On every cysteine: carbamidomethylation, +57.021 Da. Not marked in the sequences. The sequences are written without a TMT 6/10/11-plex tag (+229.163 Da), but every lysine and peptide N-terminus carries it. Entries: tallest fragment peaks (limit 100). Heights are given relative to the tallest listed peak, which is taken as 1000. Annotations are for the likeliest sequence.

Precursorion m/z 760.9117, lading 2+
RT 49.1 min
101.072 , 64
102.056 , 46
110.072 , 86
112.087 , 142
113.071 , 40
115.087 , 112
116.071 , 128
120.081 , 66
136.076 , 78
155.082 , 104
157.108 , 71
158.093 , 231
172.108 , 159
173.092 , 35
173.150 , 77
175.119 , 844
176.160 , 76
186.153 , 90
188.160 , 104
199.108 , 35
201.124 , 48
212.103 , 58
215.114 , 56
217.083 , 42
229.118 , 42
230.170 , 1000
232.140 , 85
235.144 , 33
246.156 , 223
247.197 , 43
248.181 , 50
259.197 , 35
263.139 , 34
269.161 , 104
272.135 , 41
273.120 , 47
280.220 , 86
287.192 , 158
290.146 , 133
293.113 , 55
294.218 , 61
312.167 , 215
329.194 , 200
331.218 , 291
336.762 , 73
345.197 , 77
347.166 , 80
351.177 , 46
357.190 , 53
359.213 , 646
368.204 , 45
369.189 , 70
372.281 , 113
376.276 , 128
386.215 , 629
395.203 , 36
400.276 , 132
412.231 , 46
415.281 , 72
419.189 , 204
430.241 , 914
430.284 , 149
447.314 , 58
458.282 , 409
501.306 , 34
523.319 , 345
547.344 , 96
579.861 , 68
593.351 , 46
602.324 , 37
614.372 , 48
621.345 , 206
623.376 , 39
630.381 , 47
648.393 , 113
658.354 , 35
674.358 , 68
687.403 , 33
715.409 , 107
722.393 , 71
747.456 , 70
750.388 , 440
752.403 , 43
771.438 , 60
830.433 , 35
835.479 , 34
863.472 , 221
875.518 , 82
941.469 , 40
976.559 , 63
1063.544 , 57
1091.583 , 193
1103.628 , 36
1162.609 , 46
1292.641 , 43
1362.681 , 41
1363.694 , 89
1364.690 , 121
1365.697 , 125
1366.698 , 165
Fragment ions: 175.119 -> y1 +R | 232.140 -> y2 +G | 329.194 -> y3 +P | 430.241 -> y4 +T | 658.354 -> y6 +LD | 771.438 -> y7 +L | 1063.544 -> y9 +YE | 1162.609 -> y10 +V | 359.213 -> b1 +E | 458.282 -> b2 +V | 621.345 -> b3 +Y | 750.388 -> b4 +E | 863.472 -> b5 +L | 976.559 -> b6 +L | 1091.583 -> b7 +D | 157.108 -> y1-18 | 158.093 -> y1-17 | 215.114 -> y2-17 | 312.167 -> y3-17 | 412.231 -> y4-18 | 331.218 -> a1 | 430.284 -> a2 | 593.351 -> a3 | 722.393 -> a4 | 835.479 -> a5 | 752.403 -> p-17(2+) | 155.082 -> PG internal | 199.108 -> TP internal | 201.124 -> LD-28 internal | 217.083 -> DT internal | 229.118 -> LD internal | 235.144 -> VY-28 internal | 263.139 -> VY internal | 293.113 -> YE internal | 102.056 -> E immonium | 112.087 -> R-17 immonium | 136.076 -> Y immonium | 230.170 -> tag ion
Possible sequences:
* EVYELLDTPGR, probability 0.99
Chemical formula: C65[13C]4H110N15[15N]O22; Theoretical neutral mass: 1519.8085 Da; Precursor mass error: +0.2 ppm; Explained intensity: 56%; Bonds covered: 10 of 10; From protein: Bifunctional phosphoribosylaminoimidazole carboxylase/phosphoribosylaminoimidazole succinocarboxamide synthetase (Paics, Q9DCL9); Position in protein: 20-30; Species: Mus musculus; Observed mass: 1519.809 Da; Stretches of unproven order: none

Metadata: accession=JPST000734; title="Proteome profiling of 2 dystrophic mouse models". Sampled organism(s): Mus musculus. Sample details: strain: C57BL/6 background; material: tibialis anterior muscle; health: mixed: healthy and Duchenne muscular dystrophy models; time: 80 weeks of age; multiplexed genotypes: wild type, mdx, mdx52 (3 mice each); fraction: IEF fraction 23. Enzyme used for proteolysis: trypsin. Precursors were fragmented using HCD; instrument: Q Exactive.